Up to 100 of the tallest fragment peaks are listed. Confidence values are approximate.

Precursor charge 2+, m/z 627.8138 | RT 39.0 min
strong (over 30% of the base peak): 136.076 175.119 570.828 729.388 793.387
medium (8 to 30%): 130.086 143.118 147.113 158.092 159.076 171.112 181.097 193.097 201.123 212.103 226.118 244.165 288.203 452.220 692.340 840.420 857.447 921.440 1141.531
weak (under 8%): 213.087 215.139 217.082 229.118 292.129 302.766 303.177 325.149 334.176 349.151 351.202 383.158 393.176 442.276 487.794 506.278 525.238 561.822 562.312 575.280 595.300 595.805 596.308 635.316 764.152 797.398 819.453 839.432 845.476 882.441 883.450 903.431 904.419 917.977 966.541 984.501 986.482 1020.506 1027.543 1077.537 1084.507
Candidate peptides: {"LGYQTGEM(ox)AIR": 0.99}
Modified residues: oxidation on M8 | Chemical formula: C53H87N15O18S | Mass error: +4.5 ppm | Explained intensity: 59% | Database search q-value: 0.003 | Precursor neutral mass: 1253.613 Da | Order not fixed by the main ion series: M8-A9
What each peak is: 175.119: y1+ | 288.203: y2+ | 506.278: y4+ | 635.316: y5+ | 692.340: y6+ | 793.387: y7+ | 921.440: y8+ | 1084.507: y9+ | 1141.531: y10+ | 171.112: b2+ | 334.176: b3+ | 158.092: y1-NH3+ | 442.276: y4-CH4SO+ | 729.388: y7-CH4SO+ | 857.447: y8-CH4SO+ | 903.431: y8-H2O+ | 904.419: y8-NH3+ | 452.220: y8-H2O++ | 1020.506: y9-CH4SO+ | 1077.537: y10-CH4SO+ | 143.118: a2+ | 159.076: int TG | 292.129: int YQ | 349.151: int GYQ | 393.176: int YQT | 136.076: imm Y

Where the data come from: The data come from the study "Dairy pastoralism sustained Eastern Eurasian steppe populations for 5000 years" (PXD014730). Dental calculus demineralized, proteins extracted with a modified SP3 protocol, digested and analysed by LC-MS/MS on a Thermo Q Exactive. Experimental condition: organism: Homo sapiens (ancient); material: dental calculus; extract: demineralized, SP3 protein extraction. The digestion used trypsin. Analysis was carried out on Q Exactive.